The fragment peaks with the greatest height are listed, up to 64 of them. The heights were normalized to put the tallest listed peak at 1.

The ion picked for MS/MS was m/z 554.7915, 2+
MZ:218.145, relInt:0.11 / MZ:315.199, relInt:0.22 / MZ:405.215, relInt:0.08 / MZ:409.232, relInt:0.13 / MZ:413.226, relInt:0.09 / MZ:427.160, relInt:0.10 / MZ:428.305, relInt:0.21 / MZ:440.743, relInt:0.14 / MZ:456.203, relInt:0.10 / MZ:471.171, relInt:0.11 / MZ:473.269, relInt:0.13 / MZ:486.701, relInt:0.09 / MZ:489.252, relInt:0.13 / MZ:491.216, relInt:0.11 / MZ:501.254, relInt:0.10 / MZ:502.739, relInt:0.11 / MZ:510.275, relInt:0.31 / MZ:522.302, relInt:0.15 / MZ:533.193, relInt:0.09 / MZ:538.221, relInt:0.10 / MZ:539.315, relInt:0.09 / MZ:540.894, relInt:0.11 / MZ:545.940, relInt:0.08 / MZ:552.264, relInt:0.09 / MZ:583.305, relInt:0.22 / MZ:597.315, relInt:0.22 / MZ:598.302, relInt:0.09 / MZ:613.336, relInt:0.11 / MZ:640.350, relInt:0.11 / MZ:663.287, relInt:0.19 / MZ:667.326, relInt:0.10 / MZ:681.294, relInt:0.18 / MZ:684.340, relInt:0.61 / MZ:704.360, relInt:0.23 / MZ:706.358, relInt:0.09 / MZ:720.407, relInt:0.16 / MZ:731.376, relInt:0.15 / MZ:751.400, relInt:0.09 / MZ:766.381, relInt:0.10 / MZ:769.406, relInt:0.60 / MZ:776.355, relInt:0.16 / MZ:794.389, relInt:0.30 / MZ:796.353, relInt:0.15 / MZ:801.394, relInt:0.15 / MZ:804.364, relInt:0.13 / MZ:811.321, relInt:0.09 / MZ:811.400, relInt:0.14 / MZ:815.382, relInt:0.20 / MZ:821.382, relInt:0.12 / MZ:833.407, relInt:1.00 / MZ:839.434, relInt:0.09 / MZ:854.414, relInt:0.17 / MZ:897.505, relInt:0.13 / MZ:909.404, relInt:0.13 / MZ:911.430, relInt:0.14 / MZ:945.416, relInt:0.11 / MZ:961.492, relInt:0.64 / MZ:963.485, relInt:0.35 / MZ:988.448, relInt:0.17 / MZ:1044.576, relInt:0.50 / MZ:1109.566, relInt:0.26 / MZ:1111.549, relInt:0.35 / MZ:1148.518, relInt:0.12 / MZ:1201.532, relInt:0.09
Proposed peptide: FKEM[Oxidation]ELPAK (confidence 0.99)
Mods: oxidation on M4 | Formula: C50H81N11O15S | Precursor error: +4.5 ppm | Share of listed intensity explained: 35% | Bonds covered: 5 of 8 | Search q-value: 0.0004 | Species: Homo sapiens | Measured neutral mass: 1107.568 Da
Peak annotations: y3 = 315.20; b3 = 405.22; y5-H2O = 539.32; b5-H2O = 663.29; b5 = 681.29; y6 = 704.36; a6 = 766.38; y7-CH4SO = 769.41; b6-H2O = 776.36; b6 = 794.39; y7-H2O = 815.38; y7 = 833.41; y8-CH4SO = 897.51; y8 = 961.49

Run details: The sample was obtained from Homo sapiens. Recorded for this sample: material: esophageal biopsy. Digest: trypsin. Analysis was carried out on timsTOF Pro 2.